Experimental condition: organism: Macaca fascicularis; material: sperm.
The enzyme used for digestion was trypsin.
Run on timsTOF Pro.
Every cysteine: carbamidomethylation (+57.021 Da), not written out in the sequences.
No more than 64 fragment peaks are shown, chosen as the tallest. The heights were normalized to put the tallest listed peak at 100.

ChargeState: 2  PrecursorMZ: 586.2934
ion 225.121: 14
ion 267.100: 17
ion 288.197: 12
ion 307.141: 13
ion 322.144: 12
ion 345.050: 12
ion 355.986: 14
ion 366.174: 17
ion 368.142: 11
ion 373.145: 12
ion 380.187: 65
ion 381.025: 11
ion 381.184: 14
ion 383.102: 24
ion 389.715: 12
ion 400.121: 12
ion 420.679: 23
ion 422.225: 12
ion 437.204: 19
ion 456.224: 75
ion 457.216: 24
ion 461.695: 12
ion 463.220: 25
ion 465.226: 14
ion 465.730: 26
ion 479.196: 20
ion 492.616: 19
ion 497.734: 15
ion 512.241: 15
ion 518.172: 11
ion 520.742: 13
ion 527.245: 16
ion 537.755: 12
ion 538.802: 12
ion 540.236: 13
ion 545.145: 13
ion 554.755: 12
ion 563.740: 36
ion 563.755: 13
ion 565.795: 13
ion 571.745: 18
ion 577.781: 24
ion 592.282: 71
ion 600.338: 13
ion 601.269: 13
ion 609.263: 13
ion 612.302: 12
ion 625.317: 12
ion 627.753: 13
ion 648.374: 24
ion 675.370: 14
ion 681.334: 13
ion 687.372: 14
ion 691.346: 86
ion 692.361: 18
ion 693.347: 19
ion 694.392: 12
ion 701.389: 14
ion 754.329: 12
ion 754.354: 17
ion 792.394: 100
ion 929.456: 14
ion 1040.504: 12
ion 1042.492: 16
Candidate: LEHTVLCGSR (very high)
Modified residues: only the fixed ones | Molecular formula: C48H82N16O16S | Theoretical neutral mass: 1170.5815 Da | Mass error: -7.9 ppm | Bond coverage: 5 of 9
Fragment ions:
  479.20 y(4)
  592.28 y(5)
  691.35 y(6)
  792.39 y(7)
  929.46 y(8)
  465.23 y(8)++
  380.19 b(3)
  456.22 y(8)-H2O++
  520.74 y(9)-H2O++
  225.12 b(2)-H2O
  463.22 b(4)-H2O
  675.37 b(6)-H2O
  577.78 precursor-NH3++